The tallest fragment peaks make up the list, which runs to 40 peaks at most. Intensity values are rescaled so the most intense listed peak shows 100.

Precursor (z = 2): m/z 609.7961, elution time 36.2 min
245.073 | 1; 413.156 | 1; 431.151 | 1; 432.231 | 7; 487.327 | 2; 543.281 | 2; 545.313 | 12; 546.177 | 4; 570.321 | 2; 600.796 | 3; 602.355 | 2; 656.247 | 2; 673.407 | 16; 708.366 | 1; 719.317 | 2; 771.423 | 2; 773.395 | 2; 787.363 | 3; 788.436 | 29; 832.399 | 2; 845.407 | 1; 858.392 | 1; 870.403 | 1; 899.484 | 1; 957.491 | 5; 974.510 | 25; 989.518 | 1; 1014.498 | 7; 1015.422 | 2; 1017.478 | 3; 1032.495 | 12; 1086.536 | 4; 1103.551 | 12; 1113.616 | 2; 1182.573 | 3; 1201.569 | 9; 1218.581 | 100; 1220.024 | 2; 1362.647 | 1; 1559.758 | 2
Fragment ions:
432.231,y3
545.313,y4
673.407,y5
788.436,y6
974.510,y7
1103.551,y8
245.073,b2
431.151,b3
546.177,b4
858.392,b7
1014.498,b8
957.491,y7-17
1218.581,prec
543.281,internal WDKL
Call: DEWDKLARW
Match confidence: confident, 99%
Mods: none | Theoretical neutral mass: 1217.5829 Da | Mass error: -4.3 ppm | Precursor neutral mass: 1217.578 Da

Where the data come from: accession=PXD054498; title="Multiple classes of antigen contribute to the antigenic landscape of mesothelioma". The sample was taken from Homo sapiens. Experimental condition: material: pleural effusion cells; clinical group: epithelioid malignant pleural mesothelioma; extract: HLA class I peptides (W6/32 immunoprecipitation). Measurement was carried out with no protease digestion. Acquired on Bruker Daltonics timsTOF series.